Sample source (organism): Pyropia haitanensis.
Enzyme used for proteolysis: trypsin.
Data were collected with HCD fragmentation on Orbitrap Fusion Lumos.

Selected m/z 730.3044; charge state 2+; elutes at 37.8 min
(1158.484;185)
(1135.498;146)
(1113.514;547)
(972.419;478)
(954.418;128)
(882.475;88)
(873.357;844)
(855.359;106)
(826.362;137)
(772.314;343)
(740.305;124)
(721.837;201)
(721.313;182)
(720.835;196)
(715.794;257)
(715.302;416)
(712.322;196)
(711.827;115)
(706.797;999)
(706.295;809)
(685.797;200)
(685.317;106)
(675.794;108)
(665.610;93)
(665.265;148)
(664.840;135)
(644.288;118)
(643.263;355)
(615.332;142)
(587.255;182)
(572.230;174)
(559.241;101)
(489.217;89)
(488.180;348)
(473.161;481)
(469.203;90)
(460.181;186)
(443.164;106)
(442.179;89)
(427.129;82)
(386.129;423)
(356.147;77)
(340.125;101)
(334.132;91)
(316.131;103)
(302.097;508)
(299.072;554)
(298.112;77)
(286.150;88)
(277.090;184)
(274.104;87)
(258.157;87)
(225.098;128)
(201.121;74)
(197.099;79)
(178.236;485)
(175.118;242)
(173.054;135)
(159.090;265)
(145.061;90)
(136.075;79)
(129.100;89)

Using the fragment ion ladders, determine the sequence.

Taking the precursor at m/z 730.3044 with its charge of 2+, we get a neutral mass of 1458.594 Da.

y ladder, starting at 19.018 for water plus a proton, read from the C-terminus:
y? 386.129: +367.111 = a stretch that the mass alone does not identify
y? 473.161: +87.032 = S
y? 572.230: +99.069 = V
y? 643.263: +71.033 = A
y? 772.314: +129.051 = E
y? 873.357: +101.043 = T
y? 972.419: +99.062 = V
y? 1158.484: +186.065 = W
Last y -> MH+ (whole peptide): 301.12 = maybe D + W; order not shown

b ions, from the N-terminus, starting at a proton (1.007):
b2 173.054: +172.047 = maybe D + G; order not shown
b3 302.097: +129.043 = E
b4 488.180: +186.083 = W
b5 587.255: +99.075 = V

Result: [172.047 Da]EWVTEAVS[367.111 Da], incomplete where a mass is shown.

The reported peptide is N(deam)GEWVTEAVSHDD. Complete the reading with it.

172.047 Da is N(deam)G, whose residues add up to 172.048.
367.111 Da is HDD, whose residues add up to 367.113.
Whole peptide: calculated 1458.590 Da, measured 1458.594.

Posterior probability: 0.98
Marked peaks:
- 386.129: y3 +HDD
- 473.161: y4 +S
- 572.230: y5 +V
- 643.263: y6 +A
- 772.314: y7 +E
- 873.357: y8 +T
- 972.419: y9 +V
- 1158.484: y10 +W
- 644.288: y11^2+ +E
- 173.054: b2 +N(deam)G
- 302.097: b3 +E
- 488.180: b4 +W
- 587.255: b5 +V
- 855.359: y8-H2O
- 954.418: y9-H2O
- 145.061: a2
- 274.104: a3
- 460.181: a4
- 340.125: internal SHD
- 159.090: imm(W)